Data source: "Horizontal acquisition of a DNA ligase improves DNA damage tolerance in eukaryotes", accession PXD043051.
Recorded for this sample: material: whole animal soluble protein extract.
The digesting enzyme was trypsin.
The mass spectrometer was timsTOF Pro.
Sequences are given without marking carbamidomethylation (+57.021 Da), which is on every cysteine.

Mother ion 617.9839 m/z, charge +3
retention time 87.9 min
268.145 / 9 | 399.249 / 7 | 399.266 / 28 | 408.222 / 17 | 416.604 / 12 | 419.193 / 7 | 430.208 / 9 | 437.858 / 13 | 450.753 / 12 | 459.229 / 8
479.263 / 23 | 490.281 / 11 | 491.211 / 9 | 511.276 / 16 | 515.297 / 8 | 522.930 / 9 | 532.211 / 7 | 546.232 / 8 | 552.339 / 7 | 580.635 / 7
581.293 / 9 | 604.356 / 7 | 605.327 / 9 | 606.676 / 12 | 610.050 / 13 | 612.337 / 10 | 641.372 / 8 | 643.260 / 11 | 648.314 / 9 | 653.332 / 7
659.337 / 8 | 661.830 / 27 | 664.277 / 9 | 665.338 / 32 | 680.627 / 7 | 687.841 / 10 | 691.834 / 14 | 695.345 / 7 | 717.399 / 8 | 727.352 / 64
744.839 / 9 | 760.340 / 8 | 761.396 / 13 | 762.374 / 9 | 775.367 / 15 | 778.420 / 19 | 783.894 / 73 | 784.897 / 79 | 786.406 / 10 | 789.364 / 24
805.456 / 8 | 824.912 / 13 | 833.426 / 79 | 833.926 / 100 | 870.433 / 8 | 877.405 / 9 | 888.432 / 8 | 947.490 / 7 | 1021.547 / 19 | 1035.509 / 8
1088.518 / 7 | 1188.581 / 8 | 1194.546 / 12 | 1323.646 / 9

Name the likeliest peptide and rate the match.
SVVLMDWDKIWAFNK
Probability: 99%

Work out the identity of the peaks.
{"399.266": "b4", "408.222": "y3", "430.208": "internal-WDK", "459.229": "internal-VLMD", "479.263": "y4", "511.276": "y8++", "522.930": "y12+++", "648.314": "y5-NH3", "661.830": "y10++", "665.338": "y5", "727.352": "y11++", "761.396": "y6-NH3", "775.367": "y12-NH3++", "778.420": "y6", "783.894": "y12++", "824.912": "y13-NH3++", "833.426": "y13++", "833.926": "y13++ isotope", "1021.547": "y8"}